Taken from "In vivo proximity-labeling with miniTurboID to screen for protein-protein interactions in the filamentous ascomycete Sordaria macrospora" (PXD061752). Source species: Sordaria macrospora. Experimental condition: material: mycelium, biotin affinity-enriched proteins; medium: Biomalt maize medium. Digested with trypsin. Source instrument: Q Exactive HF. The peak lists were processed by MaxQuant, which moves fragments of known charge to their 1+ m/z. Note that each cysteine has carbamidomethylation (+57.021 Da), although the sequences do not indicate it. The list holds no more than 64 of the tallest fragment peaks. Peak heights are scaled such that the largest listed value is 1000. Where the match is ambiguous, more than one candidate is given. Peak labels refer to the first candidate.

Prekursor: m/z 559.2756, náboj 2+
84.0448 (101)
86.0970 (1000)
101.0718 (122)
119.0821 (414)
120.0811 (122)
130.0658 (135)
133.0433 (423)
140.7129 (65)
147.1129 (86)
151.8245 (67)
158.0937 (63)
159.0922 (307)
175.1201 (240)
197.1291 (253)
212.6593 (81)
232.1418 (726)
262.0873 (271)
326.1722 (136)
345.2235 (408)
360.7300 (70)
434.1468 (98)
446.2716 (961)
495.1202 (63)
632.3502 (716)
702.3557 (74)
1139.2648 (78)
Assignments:
m/z 175.1201: y1 +R
m/z 232.1418: y2 +G
m/z 345.2235: y3 +L
m/z 446.2716: y4 +T
m/z 632.3502: y5 +W
m/z 326.1722: b3 +[Gln->pyro-Glu]-QIT
m/z 158.0937: y1-NH3
m/z 84.0448: a1
m/z 197.1291: a2
m/z 262.0873: TC internal
m/z 86.0970: Imm-L/I
m/z 101.0718: Imm-Q
m/z 133.0433: Imm-C(cam)
m/z 159.0922: Imm-W
Peptide: [Gln->pyro-Glu]-QITCWTLGR (99%)
Calculated mass: 1116.5386 Da | Error: -1.8 ppm | Matched intensity: 81% | Bonds covered: 6 of 8 | Source protein: Importin N-terminal domain-containing protein (SMACR_02551, A0A8S8ZGY0) | Position in protein: 491-499 | Measured neutral mass: 1116.537 Da | Order not shown by the fragments: Q1-T3